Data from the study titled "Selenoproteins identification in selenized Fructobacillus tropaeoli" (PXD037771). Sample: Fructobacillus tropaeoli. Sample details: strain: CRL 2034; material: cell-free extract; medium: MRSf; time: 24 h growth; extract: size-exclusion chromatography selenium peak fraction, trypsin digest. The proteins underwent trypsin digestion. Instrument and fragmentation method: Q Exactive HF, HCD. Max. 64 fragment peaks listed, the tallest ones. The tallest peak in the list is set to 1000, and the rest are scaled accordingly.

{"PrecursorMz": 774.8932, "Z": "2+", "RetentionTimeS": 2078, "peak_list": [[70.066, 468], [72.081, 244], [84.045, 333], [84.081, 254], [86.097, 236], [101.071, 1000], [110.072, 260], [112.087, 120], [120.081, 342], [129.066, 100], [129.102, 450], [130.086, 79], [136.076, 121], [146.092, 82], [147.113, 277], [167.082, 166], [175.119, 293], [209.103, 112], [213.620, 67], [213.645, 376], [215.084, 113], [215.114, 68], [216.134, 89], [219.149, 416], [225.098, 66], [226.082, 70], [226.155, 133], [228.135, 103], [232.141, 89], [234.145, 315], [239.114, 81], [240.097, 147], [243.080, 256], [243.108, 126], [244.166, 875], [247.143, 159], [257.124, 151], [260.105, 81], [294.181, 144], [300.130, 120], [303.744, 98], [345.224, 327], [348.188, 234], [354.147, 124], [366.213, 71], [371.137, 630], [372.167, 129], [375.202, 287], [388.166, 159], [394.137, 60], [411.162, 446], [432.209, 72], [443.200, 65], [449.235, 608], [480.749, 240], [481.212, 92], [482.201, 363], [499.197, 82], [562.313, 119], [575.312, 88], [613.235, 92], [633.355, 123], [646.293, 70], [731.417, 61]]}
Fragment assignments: {"y(1)": 175.119, "y(2)": 232.141, "y(3)": 345.224, "y(5)": 575.312, "y(6)": 731.417, "y(6)(2+)": 366.213, "y(8)(2+)": 480.749, "b(2)": 247.143, "b(3)": 375.202, "y(2)-NH3": 215.114, "a(2)": 219.149, "imm. V": 72.081, "imm. E-H2O": 84.045, "imm. L/I": 86.097, "imm. Q": 101.071, "imm. R-NH3": 112.087, "imm. F": 120.081}
Putative peptide: FVQVDNDRTELGR
Match confidence: 99%
Modified residues: none | Theoretical neutral mass: 1547.7692 Da | Cleavages seen: 8 of 12 | Measured neutral mass: 1547.772 Da | Residues whose order the peaks leave open: F1-V2, V4-D5, N6-D7, T9-E10